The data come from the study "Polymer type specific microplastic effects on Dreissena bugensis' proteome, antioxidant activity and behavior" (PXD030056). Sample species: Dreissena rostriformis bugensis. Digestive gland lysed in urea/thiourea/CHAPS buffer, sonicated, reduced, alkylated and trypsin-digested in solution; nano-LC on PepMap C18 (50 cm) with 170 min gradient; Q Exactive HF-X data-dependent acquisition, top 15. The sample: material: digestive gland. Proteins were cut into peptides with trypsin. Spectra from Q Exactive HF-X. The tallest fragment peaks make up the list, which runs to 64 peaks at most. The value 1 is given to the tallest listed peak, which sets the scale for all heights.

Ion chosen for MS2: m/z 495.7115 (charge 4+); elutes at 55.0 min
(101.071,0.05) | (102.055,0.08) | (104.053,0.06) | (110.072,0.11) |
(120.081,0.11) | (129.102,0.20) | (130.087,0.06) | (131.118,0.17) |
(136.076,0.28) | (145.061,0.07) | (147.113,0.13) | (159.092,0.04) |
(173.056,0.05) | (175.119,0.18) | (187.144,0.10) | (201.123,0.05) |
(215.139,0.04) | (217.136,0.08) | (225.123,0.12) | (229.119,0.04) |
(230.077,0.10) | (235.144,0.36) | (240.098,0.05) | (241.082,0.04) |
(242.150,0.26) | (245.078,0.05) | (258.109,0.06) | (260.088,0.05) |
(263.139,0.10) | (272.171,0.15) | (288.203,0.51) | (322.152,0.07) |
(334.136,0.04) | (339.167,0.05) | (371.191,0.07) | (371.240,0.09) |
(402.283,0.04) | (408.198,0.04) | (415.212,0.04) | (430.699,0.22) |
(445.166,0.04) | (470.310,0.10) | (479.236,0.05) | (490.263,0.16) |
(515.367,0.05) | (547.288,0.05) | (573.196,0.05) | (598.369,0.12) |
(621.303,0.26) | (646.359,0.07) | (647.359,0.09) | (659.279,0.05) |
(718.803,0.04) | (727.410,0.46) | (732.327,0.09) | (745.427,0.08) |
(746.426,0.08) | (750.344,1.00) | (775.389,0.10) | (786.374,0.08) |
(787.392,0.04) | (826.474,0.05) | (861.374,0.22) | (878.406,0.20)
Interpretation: SGDGQVDEEEFKEDMHK (fairly high)
Molecular formula: C81H122N22O34S | Calculated mass: 1978.8215 Da | Precursor error: -2.3 ppm | Bonds covered: 7 of 16 | Stretches of unproven order: S1-G2, G4-Q5, D7-K12, E13-D14, M15-H16
Explained peaks:
  147.113 y1
  415.212 y3
  659.279 y5
  718.803 y11^2
  145.061 b2
  260.088 b3
  445.166 b5
  129.102 y1-H2O
  130.087 y1-NH3
  101.071 immonium Q
  102.055 immonium E
  104.053 immonium M
  110.072 immonium H
  120.081 immonium F